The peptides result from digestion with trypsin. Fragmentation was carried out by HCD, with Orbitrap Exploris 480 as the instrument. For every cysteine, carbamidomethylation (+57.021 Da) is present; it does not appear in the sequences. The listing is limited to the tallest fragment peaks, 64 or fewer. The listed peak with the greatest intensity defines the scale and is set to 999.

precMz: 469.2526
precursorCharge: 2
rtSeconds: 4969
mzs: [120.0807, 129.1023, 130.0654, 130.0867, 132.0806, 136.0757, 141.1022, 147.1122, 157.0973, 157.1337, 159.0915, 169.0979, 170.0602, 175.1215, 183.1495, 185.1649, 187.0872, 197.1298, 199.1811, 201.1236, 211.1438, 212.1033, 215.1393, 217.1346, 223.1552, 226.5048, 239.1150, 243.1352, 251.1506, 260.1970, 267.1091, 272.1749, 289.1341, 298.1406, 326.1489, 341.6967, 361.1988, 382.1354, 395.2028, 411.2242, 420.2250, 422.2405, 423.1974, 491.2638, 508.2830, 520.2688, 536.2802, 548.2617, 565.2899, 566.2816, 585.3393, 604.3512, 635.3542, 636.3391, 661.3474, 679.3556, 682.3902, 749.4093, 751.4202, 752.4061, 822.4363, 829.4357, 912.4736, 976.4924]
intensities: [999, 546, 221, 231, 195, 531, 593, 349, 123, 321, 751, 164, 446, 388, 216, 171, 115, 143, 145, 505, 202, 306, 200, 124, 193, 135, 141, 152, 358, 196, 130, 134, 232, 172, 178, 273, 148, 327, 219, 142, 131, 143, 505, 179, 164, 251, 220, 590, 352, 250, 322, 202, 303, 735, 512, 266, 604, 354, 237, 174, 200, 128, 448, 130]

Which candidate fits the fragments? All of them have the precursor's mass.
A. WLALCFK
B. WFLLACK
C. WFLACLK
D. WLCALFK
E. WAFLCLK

WFLACLK, candidate C. Ion types: b and y; matched: 2 for A, 4 for B, 6 for C, 2 for D and 4 for E.

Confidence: 0.99
Fragment ions: {"y1": 147.1122, "y2": 260.1970, "y3": 420.2250, "y4": 491.2638, "y5": 604.3512, "y6": 751.4202, "y1-H2O": 129.1023, "y1-NH3": 130.0867, "imm(F)": 120.0807, "imm(W)": 159.0915}